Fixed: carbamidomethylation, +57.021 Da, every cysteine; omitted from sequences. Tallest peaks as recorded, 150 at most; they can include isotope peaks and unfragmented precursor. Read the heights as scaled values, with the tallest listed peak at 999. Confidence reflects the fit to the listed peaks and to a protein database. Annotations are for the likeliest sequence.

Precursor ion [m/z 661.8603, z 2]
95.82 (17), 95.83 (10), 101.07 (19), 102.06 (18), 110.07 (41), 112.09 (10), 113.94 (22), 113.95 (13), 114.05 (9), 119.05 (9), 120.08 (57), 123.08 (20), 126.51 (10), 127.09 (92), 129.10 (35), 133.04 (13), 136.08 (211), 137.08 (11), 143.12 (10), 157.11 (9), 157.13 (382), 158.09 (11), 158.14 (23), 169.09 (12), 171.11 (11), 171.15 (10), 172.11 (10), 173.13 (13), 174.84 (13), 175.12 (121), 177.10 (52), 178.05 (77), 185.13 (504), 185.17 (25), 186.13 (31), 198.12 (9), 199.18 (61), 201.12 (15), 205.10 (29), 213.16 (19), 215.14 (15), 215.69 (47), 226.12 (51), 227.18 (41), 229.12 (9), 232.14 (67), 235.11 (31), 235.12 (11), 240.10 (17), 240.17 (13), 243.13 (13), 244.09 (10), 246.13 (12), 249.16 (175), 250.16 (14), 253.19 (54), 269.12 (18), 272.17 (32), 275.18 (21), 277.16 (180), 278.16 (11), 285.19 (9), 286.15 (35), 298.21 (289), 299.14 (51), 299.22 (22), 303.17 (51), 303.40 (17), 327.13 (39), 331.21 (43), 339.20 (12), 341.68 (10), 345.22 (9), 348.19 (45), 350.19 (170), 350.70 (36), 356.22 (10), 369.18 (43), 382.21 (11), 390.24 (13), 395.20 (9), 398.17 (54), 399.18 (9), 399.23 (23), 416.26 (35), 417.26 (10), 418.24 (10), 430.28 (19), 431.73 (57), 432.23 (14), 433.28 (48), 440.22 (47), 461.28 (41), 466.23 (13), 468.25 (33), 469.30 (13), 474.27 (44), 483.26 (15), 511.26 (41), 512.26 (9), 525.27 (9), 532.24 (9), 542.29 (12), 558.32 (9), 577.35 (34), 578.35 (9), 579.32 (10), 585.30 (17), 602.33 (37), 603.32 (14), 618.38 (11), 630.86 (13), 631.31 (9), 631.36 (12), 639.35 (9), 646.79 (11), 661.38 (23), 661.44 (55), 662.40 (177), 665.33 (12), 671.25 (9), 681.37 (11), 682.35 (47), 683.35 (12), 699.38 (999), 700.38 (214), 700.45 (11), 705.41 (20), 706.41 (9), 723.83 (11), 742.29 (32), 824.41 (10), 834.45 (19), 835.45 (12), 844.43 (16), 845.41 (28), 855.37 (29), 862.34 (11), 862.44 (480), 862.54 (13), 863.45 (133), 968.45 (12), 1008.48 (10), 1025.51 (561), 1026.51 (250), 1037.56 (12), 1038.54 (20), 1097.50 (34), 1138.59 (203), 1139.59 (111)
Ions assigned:
ion	m/z
y1	175.12
y2	232.14
y3	331.21
y4	474.27
y5	602.33
y6	699.38
y6^2+	350.19
y7	862.44
y7^2+	431.73
y8	1025.51
y9	1138.59
b2	185.13
b3	298.21
b4	461.28
y1-H2O	157.11
y1-NH3	158.09
y5-NH3	585.30
y6-H2O	681.37
y6-NH3	682.35
y6-NH3^2+	341.68
y7-H2O	844.43
y7-NH3	845.41
y8-NH3	1008.48
a2	157.13
a4	433.28
int. PQ-CO	198.12
int. II-CO	199.18
int. E[Methyl]V-CO	215.14
int. PQ	226.12
int. II	227.18
int. E[Methyl]V	243.13
int. IY-CO	249.16
int. IY	277.16
int. YY-CO	299.14
int. YY	327.13
int. PQE[Methyl]	369.18
int. IIY	390.24
int. IYY	440.22
int. PQE[Methyl]V	468.25
int. PQE[Methyl]VG	525.27
int. YPQE[Methyl]	532.24
imm Q	101.07
imm R-NH3	112.09
imm Y	136.08
imm Y 13C	137.08
a2 13C	158.14
b2 13C	186.13
int. IY-CO 13C	250.16
int. IY 13C	278.16
b3 13C	299.22
y6^2+ 13C	350.70
y7^2+ 13C	432.23
y6-NH3 13C	683.35
y6 13C	700.38
y7 13C	863.45
y8 13C	1026.51
y9 13C	1139.59
Plausible peptides:
  AIIYYPQE[Methyl]VGR	90%
Formula: C62H95N15O17
Precursor mass error: +2.3 ppm
Bonds covered: 9 of 10
Order not fixed by the main ion series: A1-I2

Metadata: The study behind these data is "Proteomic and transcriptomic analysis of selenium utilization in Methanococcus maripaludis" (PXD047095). The sample was prepared from Methanococcus maripaludis. Recorded for this sample: strain: JJ (DSM 2067); genome: CP026606; material: cells; medium: McSe medium. The digest was prepared with trypsin. Recorded with HCD fragmentation (instrument: Q Exactive).